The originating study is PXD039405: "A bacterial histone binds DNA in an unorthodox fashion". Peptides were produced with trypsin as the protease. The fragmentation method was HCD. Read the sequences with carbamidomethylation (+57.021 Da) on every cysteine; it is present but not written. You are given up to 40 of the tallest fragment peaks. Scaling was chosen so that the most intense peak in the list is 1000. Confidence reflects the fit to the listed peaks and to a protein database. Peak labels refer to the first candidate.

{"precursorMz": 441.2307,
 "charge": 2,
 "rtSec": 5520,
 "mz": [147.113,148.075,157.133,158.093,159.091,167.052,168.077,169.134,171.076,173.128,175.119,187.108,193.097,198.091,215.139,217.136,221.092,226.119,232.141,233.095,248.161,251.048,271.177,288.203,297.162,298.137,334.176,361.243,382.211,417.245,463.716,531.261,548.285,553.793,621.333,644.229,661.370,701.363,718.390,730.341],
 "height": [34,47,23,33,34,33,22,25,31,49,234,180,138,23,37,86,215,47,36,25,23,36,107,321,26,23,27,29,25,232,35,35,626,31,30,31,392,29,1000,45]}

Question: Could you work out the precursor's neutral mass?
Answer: Computed: 880.447 Da. Method: (m/z − 1.00728) × 2.

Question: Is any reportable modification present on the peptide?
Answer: None.

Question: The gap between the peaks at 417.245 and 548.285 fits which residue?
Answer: The difference is 131.040, which corresponds to methionine (M), residue mass 131.040.

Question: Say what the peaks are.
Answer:
- 158.093: y1-NH3
- 175.119: y1
- 193.097: a2
- 221.092: b2
- 271.177: y2-NH3
- 288.203: y2
- 334.176: b3
- 417.245: y3
- 531.261: y4-NH3
- 548.285: y4
- 661.370: y5
- 701.363: y6-NH3
- 718.390: y6

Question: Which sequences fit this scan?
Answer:
  YGLMELR (confidence 99%)

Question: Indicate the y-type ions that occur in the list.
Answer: y1, y2, y3, y4, y5 and y6.